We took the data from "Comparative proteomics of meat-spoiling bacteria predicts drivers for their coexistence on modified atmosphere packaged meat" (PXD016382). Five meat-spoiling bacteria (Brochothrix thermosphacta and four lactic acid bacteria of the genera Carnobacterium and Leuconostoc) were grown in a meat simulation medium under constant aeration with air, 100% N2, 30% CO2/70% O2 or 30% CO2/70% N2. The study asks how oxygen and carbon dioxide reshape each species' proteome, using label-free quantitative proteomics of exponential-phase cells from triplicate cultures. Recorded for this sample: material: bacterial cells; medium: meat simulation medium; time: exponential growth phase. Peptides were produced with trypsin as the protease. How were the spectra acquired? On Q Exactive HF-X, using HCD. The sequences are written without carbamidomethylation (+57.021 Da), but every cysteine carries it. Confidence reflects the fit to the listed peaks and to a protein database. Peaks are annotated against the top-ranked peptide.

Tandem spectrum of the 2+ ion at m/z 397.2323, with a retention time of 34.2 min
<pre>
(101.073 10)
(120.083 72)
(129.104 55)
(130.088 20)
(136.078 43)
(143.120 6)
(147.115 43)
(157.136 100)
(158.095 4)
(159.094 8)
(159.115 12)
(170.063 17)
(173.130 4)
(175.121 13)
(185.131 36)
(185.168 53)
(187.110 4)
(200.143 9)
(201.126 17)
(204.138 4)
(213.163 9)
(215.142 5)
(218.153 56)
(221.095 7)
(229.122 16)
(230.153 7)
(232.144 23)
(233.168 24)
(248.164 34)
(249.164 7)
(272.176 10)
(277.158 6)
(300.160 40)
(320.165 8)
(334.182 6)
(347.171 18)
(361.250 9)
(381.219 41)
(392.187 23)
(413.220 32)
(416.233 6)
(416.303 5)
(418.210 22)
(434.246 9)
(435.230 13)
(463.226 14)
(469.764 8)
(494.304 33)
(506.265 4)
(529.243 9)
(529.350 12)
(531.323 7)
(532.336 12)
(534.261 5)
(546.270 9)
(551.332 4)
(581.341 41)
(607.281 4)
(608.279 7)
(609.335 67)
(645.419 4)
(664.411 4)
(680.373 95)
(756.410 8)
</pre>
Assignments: 147.115 (y1) | 218.153 (y2) | 381.219 (y3) | 494.304 (y4) | 609.335 (y5) | 680.373 (y6) | 185.131 (b2) | 300.160 (b3) | 129.104 (y1-H2O) | 130.088 (y1-NH3) | 200.143 (y2-H2O) | 201.126 (y2-NH3) | 157.136 (a2) | 229.122 (internal DL) | 249.164 (internal LY-CO) | 277.158 (internal LY) | 392.187 (internal DLY) | 463.226 (internal ADLY) | 136.078 (Imm-Y)
Shortlist:
#1 LADLYAK	0.60
#2 IADLYAK	0.35